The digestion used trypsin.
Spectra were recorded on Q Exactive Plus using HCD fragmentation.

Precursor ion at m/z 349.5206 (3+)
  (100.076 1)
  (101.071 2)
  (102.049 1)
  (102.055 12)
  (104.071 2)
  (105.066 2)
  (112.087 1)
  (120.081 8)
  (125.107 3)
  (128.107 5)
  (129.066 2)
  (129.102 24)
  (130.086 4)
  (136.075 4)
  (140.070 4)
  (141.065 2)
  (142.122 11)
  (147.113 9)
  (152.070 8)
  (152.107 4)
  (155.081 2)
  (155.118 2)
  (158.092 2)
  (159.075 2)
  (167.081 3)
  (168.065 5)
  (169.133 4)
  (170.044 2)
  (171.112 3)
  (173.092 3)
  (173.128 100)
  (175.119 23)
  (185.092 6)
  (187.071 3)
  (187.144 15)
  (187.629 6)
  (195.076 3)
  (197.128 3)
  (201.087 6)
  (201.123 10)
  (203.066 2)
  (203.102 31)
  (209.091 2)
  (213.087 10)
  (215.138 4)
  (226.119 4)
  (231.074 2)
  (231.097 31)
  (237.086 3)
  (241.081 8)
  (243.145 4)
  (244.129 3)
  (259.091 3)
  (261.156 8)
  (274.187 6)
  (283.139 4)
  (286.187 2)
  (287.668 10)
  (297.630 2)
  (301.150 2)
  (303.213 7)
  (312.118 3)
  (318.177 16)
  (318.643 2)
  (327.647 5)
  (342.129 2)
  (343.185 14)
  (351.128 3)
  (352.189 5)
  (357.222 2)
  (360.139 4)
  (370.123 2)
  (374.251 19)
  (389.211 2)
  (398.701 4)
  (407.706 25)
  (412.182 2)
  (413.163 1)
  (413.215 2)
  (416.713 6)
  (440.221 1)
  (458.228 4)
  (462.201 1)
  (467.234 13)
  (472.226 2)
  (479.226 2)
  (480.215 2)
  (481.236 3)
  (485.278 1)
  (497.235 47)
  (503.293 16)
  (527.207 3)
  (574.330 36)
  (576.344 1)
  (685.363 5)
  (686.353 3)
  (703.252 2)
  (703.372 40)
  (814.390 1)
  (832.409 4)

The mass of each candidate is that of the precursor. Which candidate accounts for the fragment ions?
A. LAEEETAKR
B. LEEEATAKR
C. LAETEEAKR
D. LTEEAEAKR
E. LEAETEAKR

Candidate D. Matched ions (b and y): 5 for A, 5 for B, 6 for C, 13 for D and 6 for E.

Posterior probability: 0.99
Labelled peaks: 175.12 (y1); 303.21 (y2); 374.25 (y3); 187.63 (y3++); 503.29 (y4); 574.33 (y5); 287.67 (y5++); 703.37 (y6); 352.19 (y6++); 832.41 (y7); 416.71 (y7++); 467.23 (y8++); 215.14 (b2); 158.09 (y1-NH3); 286.19 (y2-NH3); 357.22 (y3-NH3); 485.28 (y4-H2O); 243.15 (y4-H2O++); 685.36 (y6-H2O); 343.19 (y6-H2O++); 407.71 (y7-H2O++); 458.23 (y8-H2O++); 197.13 (b2-H2O); 187.14 (a2); 342.13 (TEE-H2O internal); 360.14 (TEE internal); 102.06 (imm. E); 112.09 (imm. R-NH3)